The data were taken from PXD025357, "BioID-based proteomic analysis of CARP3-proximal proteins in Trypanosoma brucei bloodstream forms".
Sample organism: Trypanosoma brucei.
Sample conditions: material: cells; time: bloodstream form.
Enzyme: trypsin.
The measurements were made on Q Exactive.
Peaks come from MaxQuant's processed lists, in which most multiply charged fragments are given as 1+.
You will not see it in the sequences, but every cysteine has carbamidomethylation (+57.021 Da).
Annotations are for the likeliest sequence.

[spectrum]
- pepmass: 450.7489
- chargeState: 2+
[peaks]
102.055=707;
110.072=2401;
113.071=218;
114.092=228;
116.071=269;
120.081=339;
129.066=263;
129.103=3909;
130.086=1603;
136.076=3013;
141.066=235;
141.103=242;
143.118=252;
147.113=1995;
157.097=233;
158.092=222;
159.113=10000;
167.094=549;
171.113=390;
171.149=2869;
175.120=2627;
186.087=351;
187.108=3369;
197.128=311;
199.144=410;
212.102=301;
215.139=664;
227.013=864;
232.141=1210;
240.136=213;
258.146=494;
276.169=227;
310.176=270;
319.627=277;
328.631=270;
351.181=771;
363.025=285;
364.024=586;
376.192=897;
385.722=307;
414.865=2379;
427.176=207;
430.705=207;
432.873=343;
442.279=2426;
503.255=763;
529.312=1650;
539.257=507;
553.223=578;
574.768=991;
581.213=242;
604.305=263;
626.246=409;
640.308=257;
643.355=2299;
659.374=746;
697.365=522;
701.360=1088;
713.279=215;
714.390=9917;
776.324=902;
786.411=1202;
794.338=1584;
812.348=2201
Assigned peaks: y1 +R (175.12); y4 +PVA (442.28); y5 +S (529.31); y6 +N (643.36); y7 +A (714.39); b2 +SV (187.11); b3 +A (258.15); y1-NH3 (158.09); y7-NH3 (697.37); b3-H2O (240.14); a2 (159.11); internal VA-CO (143.12); internal VA (171.11); internal AN (186.09); internal PV (197.13)
Suggested sequence: SVANSPVAR
Conf.: 0.99
Other contenders: nothing close
Chemical formula: C37H65N13O13; Precursor error: +0.9 ppm; Matched intensity: 46%; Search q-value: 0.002; Species: Trypanosoma brucei; Measured neutral mass: 899.483 Da